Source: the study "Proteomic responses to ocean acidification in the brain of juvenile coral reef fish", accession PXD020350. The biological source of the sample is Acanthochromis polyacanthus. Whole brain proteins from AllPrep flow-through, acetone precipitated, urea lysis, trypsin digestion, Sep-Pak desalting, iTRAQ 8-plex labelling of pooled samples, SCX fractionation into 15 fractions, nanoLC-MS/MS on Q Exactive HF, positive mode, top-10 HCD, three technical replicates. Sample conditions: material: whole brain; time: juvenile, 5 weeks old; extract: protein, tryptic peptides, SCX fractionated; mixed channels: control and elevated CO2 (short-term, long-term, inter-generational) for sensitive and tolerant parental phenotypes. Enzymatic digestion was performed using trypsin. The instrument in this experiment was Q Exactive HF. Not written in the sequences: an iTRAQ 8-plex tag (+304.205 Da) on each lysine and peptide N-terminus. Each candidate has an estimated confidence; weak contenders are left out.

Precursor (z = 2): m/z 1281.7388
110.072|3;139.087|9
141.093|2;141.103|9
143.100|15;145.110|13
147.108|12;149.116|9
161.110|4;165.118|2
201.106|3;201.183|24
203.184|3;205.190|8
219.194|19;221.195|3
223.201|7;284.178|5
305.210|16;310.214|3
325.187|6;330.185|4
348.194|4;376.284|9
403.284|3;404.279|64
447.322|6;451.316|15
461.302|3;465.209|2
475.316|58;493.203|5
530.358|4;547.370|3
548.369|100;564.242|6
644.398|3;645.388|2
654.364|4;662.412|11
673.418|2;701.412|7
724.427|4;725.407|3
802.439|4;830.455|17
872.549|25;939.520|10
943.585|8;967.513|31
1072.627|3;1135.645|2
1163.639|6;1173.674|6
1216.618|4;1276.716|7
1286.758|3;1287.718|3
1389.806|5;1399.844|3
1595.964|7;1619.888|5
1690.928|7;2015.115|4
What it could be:
1. VAPEEHPVLLTEAPLNPK	99%
Mods: only the fixed ones
Formula: C103[13C]14H192N28[15N]2O33
Calculated mass: 2561.4678 Da
Mass error: -1.9 ppm
Intensity explained: 71%
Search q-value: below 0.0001
Explained peaks:
imm H 110.072
cleaved tag 305.210
internal-PVL 310.214
internal-PLN 325.187
a1 376.284
b1 404.279
a2 447.322
y1 451.316
b2 475.316
internal-PEEH 493.203
y2-H2O 530.358
y2 548.369
y3-H2O 644.398
y3-NH3 645.388
y3 662.412
a4 673.418
b4 701.412
b5 830.455
y5 872.549
a6 939.520
y6 943.585
b6 967.513
y7 1072.627
a8 1135.645
b8 1163.639
y8 1173.674
b9 1276.716
y9 1286.758
b10 1389.806
y10 1399.844
y12 1595.964
b12 1619.888
b13 1690.928
b16 2015.115